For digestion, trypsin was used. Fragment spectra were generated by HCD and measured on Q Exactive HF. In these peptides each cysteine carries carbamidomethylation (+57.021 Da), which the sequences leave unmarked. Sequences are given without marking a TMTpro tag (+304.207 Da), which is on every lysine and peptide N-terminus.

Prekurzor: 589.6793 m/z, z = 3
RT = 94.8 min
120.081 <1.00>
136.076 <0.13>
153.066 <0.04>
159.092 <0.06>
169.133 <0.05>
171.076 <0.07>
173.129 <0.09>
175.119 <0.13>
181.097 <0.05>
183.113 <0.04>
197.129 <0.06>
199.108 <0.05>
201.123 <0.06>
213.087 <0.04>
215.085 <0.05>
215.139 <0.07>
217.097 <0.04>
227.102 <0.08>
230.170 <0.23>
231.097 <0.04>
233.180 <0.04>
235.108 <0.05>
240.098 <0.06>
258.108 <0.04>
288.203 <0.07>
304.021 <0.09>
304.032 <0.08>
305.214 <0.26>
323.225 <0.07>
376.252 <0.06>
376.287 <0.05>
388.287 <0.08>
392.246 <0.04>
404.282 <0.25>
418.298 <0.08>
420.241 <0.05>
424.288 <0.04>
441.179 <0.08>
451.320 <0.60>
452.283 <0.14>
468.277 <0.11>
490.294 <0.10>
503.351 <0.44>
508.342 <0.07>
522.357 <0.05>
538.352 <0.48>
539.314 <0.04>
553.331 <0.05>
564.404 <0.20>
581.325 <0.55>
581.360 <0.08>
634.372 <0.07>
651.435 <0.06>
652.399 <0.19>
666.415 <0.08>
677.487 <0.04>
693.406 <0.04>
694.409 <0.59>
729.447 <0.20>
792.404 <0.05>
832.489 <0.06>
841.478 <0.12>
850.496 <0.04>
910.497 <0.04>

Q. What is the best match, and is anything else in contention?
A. FEIFSTSISK, probability 0.99

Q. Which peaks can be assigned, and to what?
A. {"Imm-F": 120.081, "internal-SI-CO": 173.129, "internal-SI-H2O": 183.113, "internal-SI": 201.123, "internal-FS-H2O": 217.097, "internal-FS": 235.108, "intact tag": 305.214, "a1+": 424.288, "y1+": 451.320, "b1+": 452.283, "y2+": 538.352, "a2+": 553.331, "b2+": 581.325, "y3+": 651.435, "a3+": 666.415, "b3+": 694.409, "b4+": 841.478, "b5-H2O+": 910.497}

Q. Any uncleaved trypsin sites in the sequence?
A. No, none.

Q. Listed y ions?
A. y1, y2 and y3.

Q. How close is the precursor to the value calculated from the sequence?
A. The deviation from the calculated m/z of 589.6777 is +2.8 ppm.